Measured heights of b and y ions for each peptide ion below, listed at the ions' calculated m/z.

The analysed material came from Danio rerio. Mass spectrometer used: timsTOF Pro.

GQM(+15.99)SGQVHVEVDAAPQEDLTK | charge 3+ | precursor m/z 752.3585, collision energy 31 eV
333.123 (28%) b3
415.716 (50%) y7^2+
421.185 (67%) b8^2+
605.314 (23%) y5
677.806 (62%) b13^2+
713.325 (100%) b14^2+
830.425 (43%) y7
901.463 (21%) y8
1035.494 (41%) y19^2+

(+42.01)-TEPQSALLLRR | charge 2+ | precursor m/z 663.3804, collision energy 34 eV
331.220 (67%) y2
370.161 (100%) b3
444.304 (54%) y3
498.219 (95%) b4
557.388 (27%) y4
585.251 (41%) b5
656.289 (62%) b6
670.472 (44%) y5
741.509 (14%) y6
769.373 (36%) b7
828.541 (18%) y7
956.600 (28%) y8
1053.653 (32%) y9
1151.642 (32%) b10

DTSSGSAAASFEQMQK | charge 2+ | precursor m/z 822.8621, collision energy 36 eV
217.082 (53%) b2
275.171 (43%) y2
304.114 (100%) b3
391.146 (13%) b4
406.212 (87%) y3
448.167 (66%) b5
534.270 (37%) y4
535.199 (30%) b6
606.237 (12%) b7
663.313 (53%) y5
677.274 (37%) b8
748.311 (12%) b9
810.381 (13%) y6
897.413 (36%) y7
968.451 (58%) y8
1039.488 (39%) y9
1110.525 (32%) y10
1341.610 (67%) y13

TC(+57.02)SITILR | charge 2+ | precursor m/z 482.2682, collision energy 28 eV
262.086 (19%) b2
288.203 (51%) y2
349.118 (36%) b3
401.287 (47%) y3
462.202 (11%) b4
502.335 (100%) y4
563.249 (11%) b5
615.419 (38%) y5
702.451 (79%) y6
862.482 (18%) y7